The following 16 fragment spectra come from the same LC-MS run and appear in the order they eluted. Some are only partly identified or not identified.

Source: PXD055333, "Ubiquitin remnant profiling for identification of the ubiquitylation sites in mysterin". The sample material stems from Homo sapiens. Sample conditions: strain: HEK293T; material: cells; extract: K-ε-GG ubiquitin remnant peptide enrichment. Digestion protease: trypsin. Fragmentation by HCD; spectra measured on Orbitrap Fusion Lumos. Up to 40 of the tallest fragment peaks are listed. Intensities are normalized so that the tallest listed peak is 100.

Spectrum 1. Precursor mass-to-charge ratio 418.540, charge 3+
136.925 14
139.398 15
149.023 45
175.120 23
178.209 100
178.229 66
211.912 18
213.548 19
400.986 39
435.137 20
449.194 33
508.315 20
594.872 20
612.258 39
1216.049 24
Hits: {"TNAK[GG]LYC[Carbamidomethyl]NR": 0.90}
Labelled peaks: {"y1": 175.120, "y3": 449.194, "y4": 612.258}

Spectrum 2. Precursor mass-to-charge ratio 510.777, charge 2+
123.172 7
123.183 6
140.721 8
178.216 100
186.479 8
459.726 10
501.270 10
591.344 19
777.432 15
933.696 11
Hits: {"GSVWTK[GG]TK": 0.75, "GSVWTKTK[GG]": 0.15}
Localization is not certain.
Labelled peaks (best match): {"y4": 591.344, "y5": 777.432}

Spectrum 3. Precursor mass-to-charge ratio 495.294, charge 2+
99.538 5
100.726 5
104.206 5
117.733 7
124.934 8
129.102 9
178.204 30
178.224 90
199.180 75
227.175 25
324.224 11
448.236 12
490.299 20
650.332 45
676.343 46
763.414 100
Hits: {"IILC[Carbamidomethyl]TK[GG]K": 0.90, "IILC[Carbamidomethyl]TKK[GG]": 0.05}
Localization is not certain.
Labelled peaks (best match): {"y1-H2O": 129.102, "a2": 199.180, "b2": 227.175, "y3": 490.299, "y4": 650.332, "y5": 763.414}

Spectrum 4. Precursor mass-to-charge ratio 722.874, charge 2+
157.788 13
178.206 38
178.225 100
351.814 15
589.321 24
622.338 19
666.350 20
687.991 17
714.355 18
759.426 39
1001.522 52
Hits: {"NSK[GG]NQGIEEALK": 0.90}
Labelled peaks: {"y5": 589.321, "y10(2+)": 622.338, "precursor-NH3(2+)": 714.355, "y7": 759.426, "y9": 1001.522}

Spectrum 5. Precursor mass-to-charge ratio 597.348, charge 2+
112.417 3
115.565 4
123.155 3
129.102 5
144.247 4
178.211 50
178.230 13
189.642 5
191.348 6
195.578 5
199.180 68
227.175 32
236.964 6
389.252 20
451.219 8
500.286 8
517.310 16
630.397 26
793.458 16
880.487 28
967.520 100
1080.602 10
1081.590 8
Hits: {"LLSSYLQK[GG]K": 0.98}
Labelled peaks: {"y1-H2O": 129.102, "a2": 199.180, "b2": 227.175, "y2": 389.252, "LSSY internal": 451.219, "y3-NH3": 500.286, "y3": 517.310, "y4": 630.397, "y5": 793.458, "y6": 880.487, "y7": 967.520, "y8": 1080.602}

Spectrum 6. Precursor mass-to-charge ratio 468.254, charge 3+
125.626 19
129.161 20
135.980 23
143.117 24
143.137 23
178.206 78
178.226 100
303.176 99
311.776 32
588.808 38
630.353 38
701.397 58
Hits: {"ISAMGK[GG]ALVDQR": 0.90}
Labelled peaks: {"y2": 303.176, "y5": 630.353, "y6": 701.397}

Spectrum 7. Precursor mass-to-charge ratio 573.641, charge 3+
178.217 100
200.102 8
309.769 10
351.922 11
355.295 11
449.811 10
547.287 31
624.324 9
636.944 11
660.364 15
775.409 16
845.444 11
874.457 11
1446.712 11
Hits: {"TK[GG]PYIQVDIGGGQTK": 0.90}
Labelled peaks: {"y6": 547.287, "y7": 660.364, "b6": 845.444, "y9": 874.457}

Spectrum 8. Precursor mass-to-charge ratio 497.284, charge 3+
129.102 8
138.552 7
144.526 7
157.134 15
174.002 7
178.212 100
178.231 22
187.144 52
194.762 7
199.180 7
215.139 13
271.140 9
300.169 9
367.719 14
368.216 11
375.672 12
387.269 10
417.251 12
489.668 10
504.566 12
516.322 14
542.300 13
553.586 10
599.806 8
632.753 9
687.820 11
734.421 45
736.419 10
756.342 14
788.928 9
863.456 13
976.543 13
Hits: {"TIGK[GG]LEPSYVIR": 0.90}
Labelled peaks: {"a2": 187.144, "b2": 215.139, "y6(2+)": 367.719, "y3": 387.269, "y6": 734.421, "y7": 863.456, "y8": 976.543}

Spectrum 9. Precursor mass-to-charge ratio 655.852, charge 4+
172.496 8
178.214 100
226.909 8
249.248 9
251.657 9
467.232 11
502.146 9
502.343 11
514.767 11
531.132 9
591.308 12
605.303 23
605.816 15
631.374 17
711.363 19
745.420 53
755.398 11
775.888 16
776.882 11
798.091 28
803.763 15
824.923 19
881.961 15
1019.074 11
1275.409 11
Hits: {"[Acetyl]-AVPETRPNHTIYINNLNEK[GG]IK": 0.80, "[Acetyl]-AVPETRPNHTIYINNLNEKIK[GG]": 0.10}
Localization is not certain.
Labelled peaks (best match): {"y3": 502.343, "y4": 631.374, "b12(2+)": 711.363, "y5": 745.420, "b14(2+)": 824.923, "b15(2+)": 881.961}

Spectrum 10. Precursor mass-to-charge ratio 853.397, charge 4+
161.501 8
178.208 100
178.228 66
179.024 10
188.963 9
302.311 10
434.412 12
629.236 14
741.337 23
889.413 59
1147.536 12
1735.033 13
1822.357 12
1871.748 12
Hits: {"[Acetyl]-AEEQEFTQLC[Carbamidomethyl]K[GG]LPAQPSHPHC[Carbamidomethyl]VNNTYR": 0.60, "something unlisted": 0.40}
Labelled peaks: {"b5": 629.236, "y12(2+)": 741.337, "y15(2+)": 889.413}

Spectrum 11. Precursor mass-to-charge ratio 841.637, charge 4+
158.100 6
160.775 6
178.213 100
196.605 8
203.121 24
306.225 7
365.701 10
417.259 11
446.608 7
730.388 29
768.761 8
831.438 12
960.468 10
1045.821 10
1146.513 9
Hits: {"MVDENC[Carbamidomethyl]VGFDHTVKPVSDMELETPTDK[GG]R": 0.60, "something unlisted": 0.40}
Labelled peaks: {"a2": 203.121, "y5(2+)": 365.701, "y2": 417.259, "y5": 730.388, "y6": 831.438, "y7": 960.468}

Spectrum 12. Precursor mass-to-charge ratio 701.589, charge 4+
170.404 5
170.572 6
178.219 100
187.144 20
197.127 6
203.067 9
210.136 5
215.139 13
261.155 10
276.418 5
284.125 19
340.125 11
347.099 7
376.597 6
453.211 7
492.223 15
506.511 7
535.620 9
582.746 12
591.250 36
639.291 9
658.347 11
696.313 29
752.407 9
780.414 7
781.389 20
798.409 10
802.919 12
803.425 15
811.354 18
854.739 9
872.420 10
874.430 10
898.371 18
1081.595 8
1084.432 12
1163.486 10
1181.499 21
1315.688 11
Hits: {"DSHITNLK[GG]GLNLTTPGESDGFC[Carbamidomethyl]ANK": 0.99}
Labelled peaks: {"IT-CO internal": 187.144, "IT-H2O internal": 197.127, "b2": 203.067, "IT internal": 215.139, "y2": 261.155, "PGE internal": 284.125, "b3": 340.125, "b4": 453.211, "y4": 492.223, "y11-NH3(2+)": 582.746, "y11(2+)": 591.250, "y5": 639.291, "y6": 696.313, "b13-H2O(2+)": 752.407, "b7": 781.389, "b14-H2O(2+)": 802.919, "b14-NH3(2+)": 803.425, "y7": 811.354, "y8": 898.371, "y10": 1084.432, "y11-H2O": 1163.486, "y11": 1181.499}

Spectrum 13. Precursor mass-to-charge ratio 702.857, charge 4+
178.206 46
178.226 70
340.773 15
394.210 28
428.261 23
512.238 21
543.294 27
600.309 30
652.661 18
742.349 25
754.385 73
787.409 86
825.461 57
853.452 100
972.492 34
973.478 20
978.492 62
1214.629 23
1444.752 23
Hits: {"RTEGVGPGVPGEVEMVK[GG]GQPFDVGPR": 0.90}
Labelled peaks: {"y7(2+)": 394.210, "y4": 428.261, "PGEVE internal": 512.238, "b5": 543.294, "b6": 600.309, "y17(3+)": 652.661, "b8": 754.385, "y7": 787.409, "a9": 825.461, "b9": 853.452, "y9": 972.492, "y17(2+)": 978.492, "y10": 1214.629, "y12": 1444.752}

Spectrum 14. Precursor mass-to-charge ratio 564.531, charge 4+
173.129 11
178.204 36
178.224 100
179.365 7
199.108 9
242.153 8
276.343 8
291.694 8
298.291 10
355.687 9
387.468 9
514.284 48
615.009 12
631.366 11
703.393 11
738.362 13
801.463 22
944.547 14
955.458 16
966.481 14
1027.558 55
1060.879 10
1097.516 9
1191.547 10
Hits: {"AAVMHDILDMMPEGIK[GG]QNK": 0.90}
Labelled peaks: {"b3": 242.153, "y8(2+)": 514.284, "y4": 631.366, "b7": 738.362, "y6": 801.463, "b9": 966.481, "y8": 1027.558, "b10": 1097.516}

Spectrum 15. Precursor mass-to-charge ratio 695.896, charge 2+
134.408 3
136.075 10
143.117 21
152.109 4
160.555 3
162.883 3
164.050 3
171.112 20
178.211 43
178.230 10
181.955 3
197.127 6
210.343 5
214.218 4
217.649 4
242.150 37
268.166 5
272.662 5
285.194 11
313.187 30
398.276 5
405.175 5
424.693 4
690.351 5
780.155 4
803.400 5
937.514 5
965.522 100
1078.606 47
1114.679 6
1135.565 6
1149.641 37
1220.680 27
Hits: {"LQASLLQWYLR": 0.45, "LQALSLQWYLR": 0.15, "something unlisted": 0.40}
Two adjacent residues could be the other way round.
Labelled peaks (best match): {"Imm-Y": 136.075, "b2": 242.150, "a3": 285.194, "b3": 313.187, "y8": 1078.606, "y9": 1149.641}

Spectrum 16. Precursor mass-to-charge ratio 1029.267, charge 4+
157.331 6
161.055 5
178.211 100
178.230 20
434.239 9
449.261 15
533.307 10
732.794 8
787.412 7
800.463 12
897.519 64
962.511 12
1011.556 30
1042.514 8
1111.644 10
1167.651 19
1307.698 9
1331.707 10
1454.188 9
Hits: {"QEDKDDLDVTELTNEDLLDQLVK[GG]YGVNPGPIVGTTR": 0.30, "QEDK[GG]DDLDVTELTNEDLLDQLVKYGVNPGPIVGTTR": 0.30, "something unlisted": 0.40}
Localization is not certain.
Labelled peaks (best match): {"y4": 434.239, "y9(2+)": 449.261, "y5": 533.307, "y8": 800.463, "y9": 897.519, "y10": 1011.556, "y12": 1167.651}